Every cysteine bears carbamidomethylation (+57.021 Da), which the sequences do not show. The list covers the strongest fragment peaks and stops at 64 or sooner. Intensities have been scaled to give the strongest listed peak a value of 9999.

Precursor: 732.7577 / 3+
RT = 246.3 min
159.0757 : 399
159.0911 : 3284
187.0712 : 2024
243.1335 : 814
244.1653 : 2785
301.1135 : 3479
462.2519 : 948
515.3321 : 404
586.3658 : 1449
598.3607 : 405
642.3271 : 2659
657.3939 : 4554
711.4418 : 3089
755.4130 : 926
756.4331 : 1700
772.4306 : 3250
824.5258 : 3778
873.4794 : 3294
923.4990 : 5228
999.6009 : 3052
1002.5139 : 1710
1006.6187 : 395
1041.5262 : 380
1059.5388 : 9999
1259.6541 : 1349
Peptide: VDKAAILLLSLGETDAAQVLR
Probability: 99%
Not ruled out: none
Modified residues: none
Precursor mass error: -0.6 ppm
Explained intensity: 61%
Cleavages seen: 11 of 20
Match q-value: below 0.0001
From protein: Flagellar motor switch protein FliG (fliG, Q88ET5)
Protein positions: 14-34
Protein's organism: Pseudomonas putida
Neutral mass: 2195.251 Da
Fragment ions: {"GE-CO internal": 159.0757, "GE internal": 187.0712, "y4": 515.3321, "y5": 586.3658, "b6": 598.3607, "y6": 657.3939, "b7": 711.4418, "y7-NH3": 755.4130, "y7": 772.4306, "b8": 824.5258, "y8": 873.4794, "y9": 1002.5139, "b10-H2O": 1006.6187, "y10-H2O": 1041.5262, "y10": 1059.5388, "y12": 1259.6541}

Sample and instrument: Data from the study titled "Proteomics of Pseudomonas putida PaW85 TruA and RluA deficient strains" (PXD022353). The sample was prepared from Pseudomonas putida KT2440. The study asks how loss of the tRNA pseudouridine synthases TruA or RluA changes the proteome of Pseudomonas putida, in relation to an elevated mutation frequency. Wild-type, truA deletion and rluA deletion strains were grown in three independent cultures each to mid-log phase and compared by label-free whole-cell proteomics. Recorded for this sample: strain: PaW85 (KT2440 isogenic); material: whole cells; genotype: rluA deletion; medium: M9 glucose + casamino acids; time: mid-log phase. Enzyme: trypsin. Spectrometer: LTQ Orbitrap XL.